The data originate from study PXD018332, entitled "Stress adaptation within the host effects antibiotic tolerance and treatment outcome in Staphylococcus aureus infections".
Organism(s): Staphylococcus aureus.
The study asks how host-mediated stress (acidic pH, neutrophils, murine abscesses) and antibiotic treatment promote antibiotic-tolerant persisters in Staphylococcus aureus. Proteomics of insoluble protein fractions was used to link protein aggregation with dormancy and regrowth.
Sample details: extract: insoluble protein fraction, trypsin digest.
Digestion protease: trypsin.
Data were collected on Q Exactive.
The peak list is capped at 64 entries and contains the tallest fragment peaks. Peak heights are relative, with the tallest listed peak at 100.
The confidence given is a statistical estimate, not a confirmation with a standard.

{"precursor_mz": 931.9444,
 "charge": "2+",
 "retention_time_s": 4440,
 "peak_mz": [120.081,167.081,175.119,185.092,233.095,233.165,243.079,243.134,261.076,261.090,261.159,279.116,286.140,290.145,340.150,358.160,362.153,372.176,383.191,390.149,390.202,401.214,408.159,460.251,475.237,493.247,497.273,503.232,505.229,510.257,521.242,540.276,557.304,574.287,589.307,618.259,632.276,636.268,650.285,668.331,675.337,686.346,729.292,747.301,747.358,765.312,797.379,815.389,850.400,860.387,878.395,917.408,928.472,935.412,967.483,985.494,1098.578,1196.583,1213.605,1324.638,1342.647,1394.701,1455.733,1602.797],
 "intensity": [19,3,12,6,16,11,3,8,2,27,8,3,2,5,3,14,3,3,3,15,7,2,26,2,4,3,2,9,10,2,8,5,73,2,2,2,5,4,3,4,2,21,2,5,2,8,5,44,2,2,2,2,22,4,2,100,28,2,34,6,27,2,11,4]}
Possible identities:
- EMFLEDLGIEEPGLDR [0.99]
Theoretical neutral mass: 1861.8768 Da
Cleavages seen: 13 of 15
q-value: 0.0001
Observed mass: 1861.874 Da
Order not shown by the fragments: E1-M2, G13-L14
Peaks accounted for: 120.08 is F immonium; 175.12 is y1; 233.10 is a2; 233.17 is int(FL-28); 243.08 is b2-18; 243.13 is int(LE); 261.09 is b2; 261.16 is int(FL); 279.12 is int(MF); 286.14 is int(DLG); 290.15 is y2; 340.15 is int(LED-18); 358.16 is int(LED); 372.18 is int(IEE); 383.19 is int(PGLD); 390.15 is b3-18; 390.20 is int(FLE); 408.16 is b3; 460.25 is y4; 493.25 is y9^2; 503.23 is b4-18; 505.23 is int(FLED); 521.24 is b4; 540.28 is y5-17; 557.30 is y5; 632.28 is b5-18; 650.29 is b5; 668.33 is y6-18; 686.35 is y6; 747.30 is b6-18; 765.31 is b6; 797.38 is y7-18; 815.39 is y7; 850.40 is a7; 860.39 is b7-18; 878.40 is b7; 917.41 is b8-18; 928.47 is y8; 935.41 is b8; 967.48 is y9-18; 985.49 is y9; 1098.58 is y10; 1196.58 is y11-17; 1213.61 is y11; 1324.64 is y12-18; 1342.65 is y12; 1455.73 is y13; 1602.80 is y14